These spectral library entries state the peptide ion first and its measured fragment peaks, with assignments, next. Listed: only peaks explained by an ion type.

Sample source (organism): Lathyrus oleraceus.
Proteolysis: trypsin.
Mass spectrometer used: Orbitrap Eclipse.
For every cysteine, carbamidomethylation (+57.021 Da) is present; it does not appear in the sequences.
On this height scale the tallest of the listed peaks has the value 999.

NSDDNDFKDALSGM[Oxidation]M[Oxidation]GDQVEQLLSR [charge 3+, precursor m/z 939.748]
[120.081, 127] imm(F)
[174.087, 82] a2
[175.119, 148] y1
[202.082, 129] b2
[262.151, 506] y2
[375.236, 338] y3
[488.320, 329] y4
[616.380, 352] y5
[661.206, 94] b6
[745.421, 999] y6
[844.490, 588] y7
[918.416, 156] precursor-CH4SO³⁺
[955.522, 188] y8-NH3
[972.549, 498] y8
[1079.014, 118] y19²⁺
[1087.576, 261] y9
[1122.435, 225] b10
[1144.596, 726] y10
[1218.489, 88] b11-NH3
[1227.634, 148] y11-CH4SO
[1235.522, 265] b11
[1251.061, 102] y22²⁺
[1276.584, 153] y23-CH4SO²⁺
[1291.634, 220] y11
[1308.585, 96] y23²⁺
[1322.547, 122] b12
Est. probability: 99%